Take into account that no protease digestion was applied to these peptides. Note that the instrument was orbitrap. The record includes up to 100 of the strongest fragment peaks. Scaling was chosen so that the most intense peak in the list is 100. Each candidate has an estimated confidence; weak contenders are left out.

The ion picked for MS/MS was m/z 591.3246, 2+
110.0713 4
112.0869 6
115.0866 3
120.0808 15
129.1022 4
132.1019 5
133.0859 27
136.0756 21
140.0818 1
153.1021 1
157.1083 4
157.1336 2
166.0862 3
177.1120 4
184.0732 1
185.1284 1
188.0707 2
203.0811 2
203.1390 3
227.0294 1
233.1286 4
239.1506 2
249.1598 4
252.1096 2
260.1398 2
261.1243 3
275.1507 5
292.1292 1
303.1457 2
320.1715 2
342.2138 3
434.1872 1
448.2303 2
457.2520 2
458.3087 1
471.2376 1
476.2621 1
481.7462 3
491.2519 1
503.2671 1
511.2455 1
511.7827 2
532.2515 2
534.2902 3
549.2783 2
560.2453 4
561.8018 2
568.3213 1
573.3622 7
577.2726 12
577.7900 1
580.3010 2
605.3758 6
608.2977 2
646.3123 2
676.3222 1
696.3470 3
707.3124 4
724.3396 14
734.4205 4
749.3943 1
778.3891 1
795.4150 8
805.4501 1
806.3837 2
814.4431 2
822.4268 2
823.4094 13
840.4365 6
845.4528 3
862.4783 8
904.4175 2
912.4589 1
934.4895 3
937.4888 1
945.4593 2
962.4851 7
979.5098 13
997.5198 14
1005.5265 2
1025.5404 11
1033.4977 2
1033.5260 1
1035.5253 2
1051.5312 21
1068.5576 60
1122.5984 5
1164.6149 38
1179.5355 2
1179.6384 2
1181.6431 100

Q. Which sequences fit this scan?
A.
1) RYQEFVRAL [confident, 99%]

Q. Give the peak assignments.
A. 112.0869: immonium R-NH3 | 120.0808: immonium F | 132.1019: y1 | 136.0756: immonium Y | 185.1284: y2-H2O | 203.1390: y2 | 303.1457: b2-NH3 | 320.1715: b2 | 342.2138: y3-NH3 | 448.2303: b3 | 458.3087: y4 | 481.7462: b7-NH3^2 | 549.2783: a4 | 560.2453: b4-NH3 | 577.2726: b4 | 605.3758: y5 | 696.3470: a5 | 707.3124: b5-NH3 | 724.3396: b5 | 734.4205: y6 | 795.4150: a6 | 806.3837: b6-NH3 | 823.4094: b6 | 845.4528: y7-NH3 | 862.4783: y7 | 962.4851: b7-NH3 | 979.5098: b7 | 1025.5404: y8 | 1033.5260: b8-NH3 | 1181.6431: precursor